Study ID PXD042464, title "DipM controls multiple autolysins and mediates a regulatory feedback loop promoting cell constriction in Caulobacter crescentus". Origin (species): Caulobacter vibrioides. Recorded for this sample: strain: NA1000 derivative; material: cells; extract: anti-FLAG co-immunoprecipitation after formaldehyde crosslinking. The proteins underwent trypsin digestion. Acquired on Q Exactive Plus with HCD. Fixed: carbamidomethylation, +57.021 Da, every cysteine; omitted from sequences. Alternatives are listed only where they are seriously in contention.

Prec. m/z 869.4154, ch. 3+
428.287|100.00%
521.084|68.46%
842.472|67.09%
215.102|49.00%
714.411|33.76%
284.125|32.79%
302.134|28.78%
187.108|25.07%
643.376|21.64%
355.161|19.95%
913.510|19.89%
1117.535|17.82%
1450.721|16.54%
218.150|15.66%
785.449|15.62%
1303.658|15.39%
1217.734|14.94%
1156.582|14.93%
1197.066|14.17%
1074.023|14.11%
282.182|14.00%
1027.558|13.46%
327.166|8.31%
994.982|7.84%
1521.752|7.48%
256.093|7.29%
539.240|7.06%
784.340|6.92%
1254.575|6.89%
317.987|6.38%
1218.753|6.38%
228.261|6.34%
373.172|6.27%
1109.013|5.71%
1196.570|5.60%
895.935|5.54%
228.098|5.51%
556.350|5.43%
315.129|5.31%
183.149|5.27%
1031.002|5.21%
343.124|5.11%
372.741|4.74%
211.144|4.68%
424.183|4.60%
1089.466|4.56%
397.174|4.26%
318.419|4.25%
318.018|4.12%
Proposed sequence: VDSASSAAQMHAFFENAGAASQPLAK
Estimated confidence: confident
Modifications: none
Elemental formula: C112H172N32O38S
Share of listed intensity explained: 77%
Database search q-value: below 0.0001
Source protein: Tetratricopeptide repeat family protein (CCNA_00637, A0A0H3C7F7)
Location: 944-969
Neutral mass: 2605.224 Da
Fragment annotation:
* 183.149 = internal-PL-CO
* 187.108 = a2
* 211.144 = internal-PL
* 215.102 = b2
* 218.150 = y2
* 282.182 = internal-PLA
* 284.125 = b3-H2O
* 302.134 = b3
* 315.129 = internal-ENA
* 355.161 = b4-H2O
* 373.172 = b4
* 424.183 = internal-FFE
* 428.287 = y4
* 556.350 = y5
* 643.376 = y6
* 714.411 = y7
* 785.449 = y8
* 842.472 = y9
* 913.510 = y10
* 994.982 = y19++
* 1027.558 = y11
* 1074.023 = y21++
* 1109.013 = y22-NH3++
* 1117.535 = y22++
* 1156.582 = y12
* 1196.570 = y24++
* 1197.066 = y24++ 13C
* 1303.658 = y13
* 1450.721 = y14
* 1521.752 = y15